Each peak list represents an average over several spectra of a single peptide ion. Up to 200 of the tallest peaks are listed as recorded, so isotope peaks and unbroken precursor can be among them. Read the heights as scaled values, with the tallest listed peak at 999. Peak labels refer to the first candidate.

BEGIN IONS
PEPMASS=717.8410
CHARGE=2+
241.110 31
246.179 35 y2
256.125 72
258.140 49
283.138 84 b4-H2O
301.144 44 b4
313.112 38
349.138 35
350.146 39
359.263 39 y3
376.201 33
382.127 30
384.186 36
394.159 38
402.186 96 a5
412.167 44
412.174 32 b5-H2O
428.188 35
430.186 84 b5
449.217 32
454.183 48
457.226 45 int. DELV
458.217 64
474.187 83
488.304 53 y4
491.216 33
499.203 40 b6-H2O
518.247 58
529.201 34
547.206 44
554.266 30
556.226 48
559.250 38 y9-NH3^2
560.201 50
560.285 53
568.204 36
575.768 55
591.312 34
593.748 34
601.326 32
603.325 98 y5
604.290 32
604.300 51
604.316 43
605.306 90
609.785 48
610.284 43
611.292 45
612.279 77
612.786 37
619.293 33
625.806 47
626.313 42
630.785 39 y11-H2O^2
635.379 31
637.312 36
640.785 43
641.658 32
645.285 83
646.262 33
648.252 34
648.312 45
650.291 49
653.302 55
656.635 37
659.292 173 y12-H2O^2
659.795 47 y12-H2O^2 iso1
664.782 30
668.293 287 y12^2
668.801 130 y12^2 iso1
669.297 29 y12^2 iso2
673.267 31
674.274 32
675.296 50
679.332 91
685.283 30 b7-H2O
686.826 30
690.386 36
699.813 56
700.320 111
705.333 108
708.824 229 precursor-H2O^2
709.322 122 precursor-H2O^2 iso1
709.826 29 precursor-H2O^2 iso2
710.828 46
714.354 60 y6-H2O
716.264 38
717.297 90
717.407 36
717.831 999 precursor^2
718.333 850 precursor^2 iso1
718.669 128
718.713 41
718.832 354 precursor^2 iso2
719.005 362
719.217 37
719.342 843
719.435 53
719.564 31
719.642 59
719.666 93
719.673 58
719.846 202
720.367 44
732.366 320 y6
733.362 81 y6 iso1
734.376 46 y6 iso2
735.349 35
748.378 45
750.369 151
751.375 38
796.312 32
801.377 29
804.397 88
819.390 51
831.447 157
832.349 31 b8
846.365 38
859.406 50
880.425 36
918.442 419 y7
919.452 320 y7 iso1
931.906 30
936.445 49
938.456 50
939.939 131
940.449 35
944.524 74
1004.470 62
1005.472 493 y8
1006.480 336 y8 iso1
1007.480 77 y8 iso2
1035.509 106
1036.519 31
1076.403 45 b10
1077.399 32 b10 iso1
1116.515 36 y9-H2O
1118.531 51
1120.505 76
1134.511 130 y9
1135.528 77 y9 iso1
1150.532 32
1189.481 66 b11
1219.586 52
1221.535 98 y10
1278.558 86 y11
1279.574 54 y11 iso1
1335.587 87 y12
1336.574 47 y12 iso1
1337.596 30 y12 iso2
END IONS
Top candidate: VGGSESWEDELVK (firm)
Mods: none | Matched intensity: 51% | Stretches of unproven order: V12-K13

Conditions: In terms of species, the sample is from Zea mays. Fragmentation was carried out by CID.